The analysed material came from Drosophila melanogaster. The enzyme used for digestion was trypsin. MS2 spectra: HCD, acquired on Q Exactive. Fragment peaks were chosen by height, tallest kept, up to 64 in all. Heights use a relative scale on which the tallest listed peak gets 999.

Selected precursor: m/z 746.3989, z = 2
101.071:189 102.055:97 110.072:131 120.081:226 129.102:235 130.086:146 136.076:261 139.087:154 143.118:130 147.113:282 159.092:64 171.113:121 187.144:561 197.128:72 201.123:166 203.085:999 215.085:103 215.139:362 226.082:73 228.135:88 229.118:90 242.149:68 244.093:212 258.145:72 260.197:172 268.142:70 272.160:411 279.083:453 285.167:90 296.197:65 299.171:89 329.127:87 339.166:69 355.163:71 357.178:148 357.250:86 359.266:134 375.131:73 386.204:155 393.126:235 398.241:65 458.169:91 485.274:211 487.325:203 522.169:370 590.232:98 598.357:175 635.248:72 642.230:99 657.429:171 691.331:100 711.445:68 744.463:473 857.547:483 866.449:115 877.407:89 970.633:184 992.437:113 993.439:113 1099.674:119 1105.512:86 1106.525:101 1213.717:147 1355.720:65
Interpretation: M(ox)MNEIISGIQVIK
Posterior probability: 65%
Also possible: MM(ox)NEIISGIQVIK, probability 35%
These differ only in where the modification sits.
Identified fragments for the leading candidate:
ion	m/z
y1 +K	147.113
y2 +I	260.197
y3 +V	359.266
y4 +Q	487.325
y6 +GI	657.429
y7 +S	744.463
y8 +I	857.547
y9 +I	970.633
y10 +E	1099.674
y11 +N	1213.717
b2 +M(ox)M	279.083
b3 +N	393.126
b4 +E	522.169
b5 +I	635.248
y1-18	129.102
y1-17	130.086
y11-18^2	598.357
b2-64	215.085
b3-64	329.127
b4-64	458.169
int(ISG)	258.145
int(GIQ)	299.171
int(NEI-18)	339.166
int(NEI)	357.178
int(MNE)	375.131
int(SGIQ)	386.204
int(GIQV)	398.241
Imm-Q	101.071
Imm-E	102.055